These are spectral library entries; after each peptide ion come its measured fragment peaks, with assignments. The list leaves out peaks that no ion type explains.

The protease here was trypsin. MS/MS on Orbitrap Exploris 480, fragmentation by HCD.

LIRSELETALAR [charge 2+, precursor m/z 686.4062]
112.09 14 imm. R-17
158.09 13 y(1)-17
175.12 100 y(1)
199.18 47 a(2)
227.18 12 b(2)
229.13 27 y(2)-17
342.22 17 y(3)-17
383.28 36 b(3)
462.76 11 b(8)-18^2+
471.77 11 b(8)^2+
498.29 22 b(9)-18^2+
507.29 15 b(9)^2+
531.33 52 y(5)
564.81 25 y(10)-17^2+
573.32 22 y(10)^2+
599.36 33 b(5)
629.86 15 y(11)^2+
660.37 22 y(6)
677.40 65 prec-18^2+
773.46 42 y(7)
841.49 38 b(7)
902.49 18 y(8)
942.53 9 b(8)
971.53 11 y(9)-18
989.53 89 y(9)
1013.57 57 b(9)
1098.66 10 a(10)
1126.66 39 b(10)
1128.60 64 y(10)-17
1197.68 56 b(11)
Conf.: very high, 99%

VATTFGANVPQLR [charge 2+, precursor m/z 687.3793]
120.08 10 imm. F
143.12 13 a(2)
171.11 25 b(2)
173.09 4 int AT
175.12 11 y(1)
185.09 11 int TT-18
203.10 4 int TT
221.13 6 int TF-28
249.13 5 int TF
254.15 8 b(3)-18
272.16 9 b(3)
355.20 17 b(4)-18
416.26 3 y(3)
496.29 8 y(4)-17
501.28 4 y(9)^2+
502.27 5 b(5)-18
513.32 74 y(4)
612.39 13 y(5)
726.43 28 y(6)
762.39 3 b(8)
797.47 21 y(7)
854.49 100 y(8)
861.45 3 b(9)
1001.56 50 y(9)
1102.61 23 y(10)
1203.66 11 y(11)
1274.69 3 y(12)
Conf.: high, 90%

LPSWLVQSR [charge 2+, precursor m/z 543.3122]
157.10 8 int PS-28
159.09 9 imm. W
175.12 6 y(1)
183.15 20 a(2)
185.09 15 int PS
211.14 15 b(2)
246.13 6 int SW-28
262.15 4 y(2)
274.12 7 int SW
280.16 2 b(3)-18
298.18 7 b(3)
353.16 9 int PSW-18
371.17 10 int PSW
373.18 3 y(3)-17
386.21 2 y(6)-17^2+
387.21 2 int SWL
390.21 16 y(3)
394.73 3 y(6)^2+
429.24 2 y(7)-18^2+
456.26 8 a(4)
466.25 3 b(4)-18
477.76 5 y(8)-18^2+
484.26 8 b(4)
486.77 77 y(8)^2+
489.28 43 y(4)
534.30 2 prec-18^2+
602.36 52 y(5)
788.45 48 y(6)
857.47 3 y(7)-18
875.48 100 y(7)
972.53 27 y(8)
Conf.: very high, 99%